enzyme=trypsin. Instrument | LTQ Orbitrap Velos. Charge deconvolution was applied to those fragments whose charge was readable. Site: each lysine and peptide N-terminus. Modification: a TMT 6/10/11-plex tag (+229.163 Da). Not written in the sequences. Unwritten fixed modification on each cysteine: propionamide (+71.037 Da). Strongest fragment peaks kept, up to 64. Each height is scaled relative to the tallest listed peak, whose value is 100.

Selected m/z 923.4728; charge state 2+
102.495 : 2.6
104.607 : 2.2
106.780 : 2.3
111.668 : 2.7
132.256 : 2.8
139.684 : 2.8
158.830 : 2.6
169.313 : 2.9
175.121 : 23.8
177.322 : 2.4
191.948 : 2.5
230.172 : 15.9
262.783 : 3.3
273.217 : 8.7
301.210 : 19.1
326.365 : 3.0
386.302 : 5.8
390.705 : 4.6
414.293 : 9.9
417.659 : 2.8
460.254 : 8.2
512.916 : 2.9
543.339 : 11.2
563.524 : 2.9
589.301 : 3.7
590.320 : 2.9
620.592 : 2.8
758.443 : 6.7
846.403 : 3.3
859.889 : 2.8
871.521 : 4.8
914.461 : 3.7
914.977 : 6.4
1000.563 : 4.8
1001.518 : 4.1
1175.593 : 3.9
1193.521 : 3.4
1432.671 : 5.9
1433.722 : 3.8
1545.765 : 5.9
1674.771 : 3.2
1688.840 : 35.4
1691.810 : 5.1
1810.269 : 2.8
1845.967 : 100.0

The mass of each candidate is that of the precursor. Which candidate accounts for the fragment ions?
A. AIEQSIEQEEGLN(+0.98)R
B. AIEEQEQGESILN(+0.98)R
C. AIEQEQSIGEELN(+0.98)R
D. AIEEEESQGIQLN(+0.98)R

Answer: A
b and y ions with a match: 11 for A, 6 for B, 6 for C and 6 for D.

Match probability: 95%
Peak annotations: 1845.967 [precursor] | 175.121 [y1] | 301.210 [b1] | 230.172 [intact tag] | 543.339 [b3] | 414.293 [b2] | 273.217 [a1] | 460.254 [y4] | 914.977 [precursor-NH3 2+] | 1432.671 [y12] | 1545.765 [y13] | 386.302 [a2] | 871.521 [b6] | 1000.563 [b7] | 589.301 [y5] | 846.403 [y7]